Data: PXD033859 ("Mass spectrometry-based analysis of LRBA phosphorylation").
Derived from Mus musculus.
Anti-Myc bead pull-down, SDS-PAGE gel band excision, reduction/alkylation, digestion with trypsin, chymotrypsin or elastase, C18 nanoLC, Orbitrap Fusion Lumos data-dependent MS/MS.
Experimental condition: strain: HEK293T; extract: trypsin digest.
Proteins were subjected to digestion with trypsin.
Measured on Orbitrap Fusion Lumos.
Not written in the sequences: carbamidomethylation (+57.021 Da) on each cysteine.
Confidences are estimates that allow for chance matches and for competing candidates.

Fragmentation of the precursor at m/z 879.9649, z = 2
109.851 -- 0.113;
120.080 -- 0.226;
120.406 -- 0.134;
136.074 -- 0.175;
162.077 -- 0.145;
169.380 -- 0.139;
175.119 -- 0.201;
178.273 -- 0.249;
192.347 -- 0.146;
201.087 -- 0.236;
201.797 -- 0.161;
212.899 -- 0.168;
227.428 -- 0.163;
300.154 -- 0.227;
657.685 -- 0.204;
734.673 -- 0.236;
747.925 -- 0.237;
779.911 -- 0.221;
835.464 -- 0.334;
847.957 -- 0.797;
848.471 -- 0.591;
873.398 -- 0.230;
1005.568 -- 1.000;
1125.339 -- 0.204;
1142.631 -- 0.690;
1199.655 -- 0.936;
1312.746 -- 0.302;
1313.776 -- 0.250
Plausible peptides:
#1 AEVM(ox)LGHGLFSLLAER: secure, 99%
Calculated monoisotopic mass: 1757.9134 Da
Error: +1.0 ppm
Backbone bonds with an ion: 8 of 15
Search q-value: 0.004
Protein's organism: Mus musculus
Measured neutral mass: 1757.915 Da
Stretches of unproven order: A1-E2, G8-L9, F10-E15
Peaks accounted for:
109.851 -- 0.113 (none);
120.080 -- 0.226 (immonium F);
120.406 -- 0.134 (none);
136.074 -- 0.175 (none);
162.077 -- 0.145 (none);
169.380 -- 0.139 (none);
175.119 -- 0.201 (y1);
178.273 -- 0.249 (none);
192.347 -- 0.146 (none);
201.087 -- 0.236 (b2);
201.797 -- 0.161 (none);
212.899 -- 0.168 (none);
227.428 -- 0.163 (none);
300.154 -- 0.227 (b3);
657.685 -- 0.204 (none);
734.673 -- 0.236 (none);
747.925 -- 0.237 (y14-CH4SO++);
779.911 -- 0.221 (y14++);
835.464 -- 0.334 (y7);
847.957 -- 0.797 (none);
848.471 -- 0.591 (none);
873.398 -- 0.230 (none);
1005.568 -- 1.000 (y9);
1125.339 -- 0.204 (none);
1142.631 -- 0.690 (y10);
1199.655 -- 0.936 (y11);
1312.746 -- 0.302 (y12);
1313.776 -- 0.250 (none)